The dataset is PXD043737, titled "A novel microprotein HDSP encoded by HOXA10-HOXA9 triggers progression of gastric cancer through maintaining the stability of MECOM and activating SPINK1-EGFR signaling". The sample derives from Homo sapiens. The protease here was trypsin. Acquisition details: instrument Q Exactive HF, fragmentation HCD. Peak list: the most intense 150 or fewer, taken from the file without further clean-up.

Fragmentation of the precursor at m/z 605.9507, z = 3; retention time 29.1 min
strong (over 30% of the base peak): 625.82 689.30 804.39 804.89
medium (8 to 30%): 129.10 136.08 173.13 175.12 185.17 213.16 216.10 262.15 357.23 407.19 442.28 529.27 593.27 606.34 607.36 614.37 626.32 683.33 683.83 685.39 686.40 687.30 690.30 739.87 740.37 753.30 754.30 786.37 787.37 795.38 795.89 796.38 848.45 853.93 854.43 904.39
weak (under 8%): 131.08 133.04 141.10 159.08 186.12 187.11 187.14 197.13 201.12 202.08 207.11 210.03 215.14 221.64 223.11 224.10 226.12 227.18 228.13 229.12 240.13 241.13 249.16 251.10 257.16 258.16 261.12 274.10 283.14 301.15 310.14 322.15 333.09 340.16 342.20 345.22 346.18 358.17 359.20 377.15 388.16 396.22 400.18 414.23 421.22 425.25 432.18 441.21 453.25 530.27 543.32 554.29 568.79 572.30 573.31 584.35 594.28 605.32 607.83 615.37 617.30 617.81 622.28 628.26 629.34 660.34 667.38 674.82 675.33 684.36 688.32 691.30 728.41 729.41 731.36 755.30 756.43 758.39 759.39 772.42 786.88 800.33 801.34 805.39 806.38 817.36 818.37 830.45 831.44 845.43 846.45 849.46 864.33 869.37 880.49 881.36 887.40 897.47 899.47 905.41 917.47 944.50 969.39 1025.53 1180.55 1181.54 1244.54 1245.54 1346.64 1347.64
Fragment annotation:
175.12  y(1) +R
322.15  y(2) +M(+15.99)
421.22  y(3) +V
593.27  y(5) +GD
753.30  y(6) +C(+57.02)
377.15  y(6)^2
881.36  y(7) +Q
1244.54  y(10) +LYS
159.08  b(2) +TG
274.10  b(3) +D
572.30  b(6) +GKI
685.39  b(7) +L
848.45  b(8) +Y
258.16  y(2)-CH4SO
357.23  y(3)-CH4SO
529.27  y(5)-CH4SO
864.33  y(7)-NH3
432.18  y(7)-H2O^2
904.39  y(8)-CH4SO
1180.55  y(10)-CH4SO
441.21  b(5)-H2O
554.29  b(6)-H2O
667.38  b(7)-H2O
830.45  b(8)-H2O
917.47  b(9)-H2O
689.30  b(13)-H2O^2
131.08  a(2)
301.15  int(DGK)
333.09  int(C(+57.02)GD)
358.17  int(GDGK)
414.23  int(DGKI)
133.04  immonium C(cam)
136.08  immonium Y
530.27  y(5)-CH4SO+i
573.31  b(6)+i
594.28  y(5)+i
686.40  b(7)+i
849.46  b(8)+i
1245.54  y(10)+i
Suggested sequence: TGDGKILYSQC(+57.02)GDVM(+15.99)R - 99%
Modified residues: carbamidomethylation on C11 and oxidation on M15; Theoretical neutral mass: 1814.8291 Da; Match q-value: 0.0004; Taxon: Homo sapiens; Precursor neutral mass: 1814.830 Da